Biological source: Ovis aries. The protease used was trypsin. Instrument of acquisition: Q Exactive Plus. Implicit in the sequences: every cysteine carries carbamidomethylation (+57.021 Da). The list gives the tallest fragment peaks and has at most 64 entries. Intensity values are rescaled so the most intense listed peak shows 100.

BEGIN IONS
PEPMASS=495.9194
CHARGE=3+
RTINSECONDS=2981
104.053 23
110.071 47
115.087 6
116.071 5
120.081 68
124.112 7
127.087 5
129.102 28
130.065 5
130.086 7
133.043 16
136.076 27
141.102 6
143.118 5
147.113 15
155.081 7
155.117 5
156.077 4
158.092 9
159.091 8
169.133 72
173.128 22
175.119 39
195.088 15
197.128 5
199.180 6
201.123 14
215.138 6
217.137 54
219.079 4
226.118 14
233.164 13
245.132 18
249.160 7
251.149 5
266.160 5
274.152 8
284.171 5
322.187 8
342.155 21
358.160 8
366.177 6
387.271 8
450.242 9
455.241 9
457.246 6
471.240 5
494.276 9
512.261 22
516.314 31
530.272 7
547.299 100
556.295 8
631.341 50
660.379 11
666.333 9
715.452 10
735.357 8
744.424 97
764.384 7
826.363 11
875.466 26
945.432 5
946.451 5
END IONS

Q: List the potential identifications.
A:
* GHFIGPGCLPQFR (secure, 99%)

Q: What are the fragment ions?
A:
imm. H 110.071
imm. F 120.081
imm. C(cam) 133.043
y1-NH3 158.092
y1 175.119
b2 195.088
y4++ 274.152
y2 322.187
b3 342.155
y3 450.242
b4 455.241
b5 512.261
y4-NH3 530.272
y4 547.299
y5 660.379
b7 666.333
b8 826.363

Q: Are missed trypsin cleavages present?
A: Missed sites: 0.

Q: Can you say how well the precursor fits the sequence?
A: Referenced to the computed m/z of 495.9188, the error is +1.1 ppm.

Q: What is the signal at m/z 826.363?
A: For m/z 826.363, the assignment is b8: the first 8 residues (GHFIGPGC), charge 1+.